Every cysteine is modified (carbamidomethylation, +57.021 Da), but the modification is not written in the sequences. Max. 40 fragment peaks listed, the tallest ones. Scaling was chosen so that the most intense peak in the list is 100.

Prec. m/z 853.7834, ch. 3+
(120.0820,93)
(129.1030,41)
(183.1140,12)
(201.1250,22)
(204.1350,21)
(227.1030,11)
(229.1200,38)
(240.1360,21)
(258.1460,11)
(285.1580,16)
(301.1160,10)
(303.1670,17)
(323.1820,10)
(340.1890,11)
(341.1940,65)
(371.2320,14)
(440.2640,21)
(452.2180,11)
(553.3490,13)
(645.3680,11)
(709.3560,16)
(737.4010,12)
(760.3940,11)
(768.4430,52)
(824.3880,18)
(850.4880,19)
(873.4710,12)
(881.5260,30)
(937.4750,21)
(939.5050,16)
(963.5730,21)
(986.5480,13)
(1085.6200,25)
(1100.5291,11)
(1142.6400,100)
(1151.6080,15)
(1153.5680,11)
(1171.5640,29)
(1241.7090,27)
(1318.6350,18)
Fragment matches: 204.1350 = y2 +GK; 341.1940 = y3 +H; 440.2640 = y4 +V; 553.3490 = y5 +L; 768.4430 = y7 +SQ; 881.5260 = y8 +L; 1085.6200 = y10 +GF; 1142.6400 = y11 +G; 1241.7090 = y12 +V; 1151.6080 = y23++; 258.1460 = b2 +EK; 371.2320 = b3 +L; 1100.5291 = b11; 1171.5640 = b12 +A; 1318.6350 = b13 +F; 709.3560 = b14++ +V; 129.1030 = y1-H2O; 323.1820 = y3-H2O; 240.1360 = b2-H2O; 1153.5680 = b12-H2O; 183.1140 = internal LS-H2O; 201.1250 = internal LS; 301.1160 = internal GAGD; 120.0820 = Imm-F
Sequence: EKLVDTNGAGDAFVGGFLSQLVHGK, probability 99%
Theoretical neutral mass: 2558.3129 Da
Share of listed intensity explained: 73%
Neutral mass: 2558.328 Da

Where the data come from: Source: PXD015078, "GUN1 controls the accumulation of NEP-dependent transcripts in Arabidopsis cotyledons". Sampled organism(s): Arabidopsis thaliana. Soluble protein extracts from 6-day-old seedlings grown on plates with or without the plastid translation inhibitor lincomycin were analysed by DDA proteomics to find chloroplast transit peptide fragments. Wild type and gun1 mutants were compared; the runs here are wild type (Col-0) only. Sample details: strain: Col-0; genotype: wild type; material: seedlings (cotyledons); treatment: lincomycin; time: 6 days after sowing; extract: soluble protein fraction. Proteolysis: trypsin. The instrument was Q Exactive.